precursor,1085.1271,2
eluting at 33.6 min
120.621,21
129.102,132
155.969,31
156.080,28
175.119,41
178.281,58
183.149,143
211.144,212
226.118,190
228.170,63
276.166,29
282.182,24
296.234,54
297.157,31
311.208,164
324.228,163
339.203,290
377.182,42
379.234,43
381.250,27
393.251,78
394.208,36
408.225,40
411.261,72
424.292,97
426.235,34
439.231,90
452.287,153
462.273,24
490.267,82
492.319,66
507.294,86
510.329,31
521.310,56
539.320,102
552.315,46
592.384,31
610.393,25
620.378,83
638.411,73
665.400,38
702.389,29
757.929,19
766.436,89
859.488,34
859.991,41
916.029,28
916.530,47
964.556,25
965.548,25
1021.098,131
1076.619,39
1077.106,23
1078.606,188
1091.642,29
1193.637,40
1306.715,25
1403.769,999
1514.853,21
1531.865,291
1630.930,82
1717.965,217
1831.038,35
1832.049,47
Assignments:
* 175.12 = y1 +R
* 276.17 = y2 +T
* 439.23 = y3 +Y
* 552.32 = y4 +I
* 665.40 = y5 +L
* 964.56 = y7 +WL
* 1078.61 = y8 +N
* 1193.64 = y9 +D
* 1306.72 = y10 +L
* 1403.77 = y11 +P
* 702.39 = y11(2+)
* 1531.87 = y12 +K
* 766.44 = y12(2+)
* 1630.93 = y13 +V
* 1717.97 = y14 +S
* 859.49 = y14(2+)
* 1831.04 = y15 +I
* 916.03 = y15(2+)
* 1021.10 = y17(2+) +PL
* 226.12 = b3 +GAP
* 339.20 = b4 +L
* 452.29 = b5 +I
* 539.32 = b6 +S
* 1091.64 = b11
* 757.93 = y12-NH3(2+)
* 521.31 = b6-H2O
* 620.38 = b7-H2O
* 311.21 = a4
* 424.29 = a5
* 1076.62 = p-NH3(2+)
* 183.15 = int. PL-CO
* 211.14 = int. PL
* 228.17 = int. VK
* 282.18 = int. APL
* 324.23 = int. PLI
* 411.26 = int. PLIS
* 510.33 = int. PLISV
* 859.99 = y14(2+) isotope
* 916.53 = y15(2+) isotope
* 1832.05 = y15 isotope
Call: GAPLISVKPLDNWLLIYTR (very strong, 99%)
Mods: none
Mass error: +1.8 ppm
Bonds covered: 16 of 18
Source protein: Piwi-like protein 1 (Piwil1, Q9JMB7)
Measured neutral mass: 2168.240 Da
Order not shown by the fragments: G1-A2, W13-L14

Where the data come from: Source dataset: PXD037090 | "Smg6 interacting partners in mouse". The biological material was derived from Mus musculus. Conditions of this sample: material: chromatoid body from testis; genotype: Smg6 germ-cell conditional knockout (Ngn3-Cre); extract: DDX4 immunoprecipitation (chromatoid body isolation). Digestion enzyme: trypsin. Data were collected with HCD fragmentation on LTQ Orbitrap Elite.